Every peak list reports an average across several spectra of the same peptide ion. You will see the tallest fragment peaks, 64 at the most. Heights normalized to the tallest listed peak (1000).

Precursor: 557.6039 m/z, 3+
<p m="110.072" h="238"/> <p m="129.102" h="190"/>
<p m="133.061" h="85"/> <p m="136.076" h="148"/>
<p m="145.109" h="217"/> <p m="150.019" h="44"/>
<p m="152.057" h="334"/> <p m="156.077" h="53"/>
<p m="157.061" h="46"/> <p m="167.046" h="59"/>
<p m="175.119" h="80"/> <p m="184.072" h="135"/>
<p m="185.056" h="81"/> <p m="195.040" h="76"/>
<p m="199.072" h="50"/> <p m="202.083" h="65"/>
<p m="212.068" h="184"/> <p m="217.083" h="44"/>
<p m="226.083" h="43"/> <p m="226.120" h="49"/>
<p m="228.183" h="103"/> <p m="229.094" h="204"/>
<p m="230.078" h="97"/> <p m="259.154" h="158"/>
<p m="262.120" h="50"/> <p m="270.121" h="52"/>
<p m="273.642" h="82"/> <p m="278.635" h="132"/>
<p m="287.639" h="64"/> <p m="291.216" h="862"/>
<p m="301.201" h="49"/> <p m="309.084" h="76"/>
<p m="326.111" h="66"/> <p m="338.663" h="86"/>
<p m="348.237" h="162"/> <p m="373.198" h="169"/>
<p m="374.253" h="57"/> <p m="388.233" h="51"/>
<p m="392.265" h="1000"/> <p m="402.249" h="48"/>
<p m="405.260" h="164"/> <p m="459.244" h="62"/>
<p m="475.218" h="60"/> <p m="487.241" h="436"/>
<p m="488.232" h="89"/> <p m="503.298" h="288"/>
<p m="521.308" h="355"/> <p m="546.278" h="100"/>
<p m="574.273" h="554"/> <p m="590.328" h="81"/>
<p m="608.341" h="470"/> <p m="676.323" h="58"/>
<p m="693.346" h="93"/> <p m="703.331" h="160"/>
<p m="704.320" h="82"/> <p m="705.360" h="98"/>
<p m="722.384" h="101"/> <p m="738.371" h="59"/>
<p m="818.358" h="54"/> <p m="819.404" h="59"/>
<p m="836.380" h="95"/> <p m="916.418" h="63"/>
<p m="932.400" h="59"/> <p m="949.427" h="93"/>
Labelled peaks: 291.216 y1 +K[iTRAQ4plex] | 392.265 y2 +T | 521.308 y3 +E | 608.341 y4 +S | 722.384 y5 +N | 259.154 b1 +[iTRAQ4plex]-N | 373.198 b2 +N | 487.241 b3 +N | 574.273 b4 +S | 949.427 b7 +FNN | 374.253 y2-18 | 503.298 y3-18 | 590.328 y4-18 | 705.360 y5-17 | 819.404 y6-17 | 703.331 b5-18 | 704.320 b5-17 | 818.358 b6-17 | 932.400 b7-17 | 459.244 a3 | 546.278 a4 | 184.072 int. NS-18 | 199.072 int. SE-18 | 202.083 int. NS | 217.083 int. SE | 229.094 int. NN | 262.120 int. FN | 145.109 cleaved tag
First choice: [iTRAQ4plex]-NNNSFNNNSETK[iTRAQ4plex]
Reliability: 99%
Elemental formula: C62[13C]6H107N21[15N]2O26
Monoisotopic mass: 1669.7900 Da

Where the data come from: Species sampled: Plasmodium falciparum. The technique used to fragment the peptides was HCD.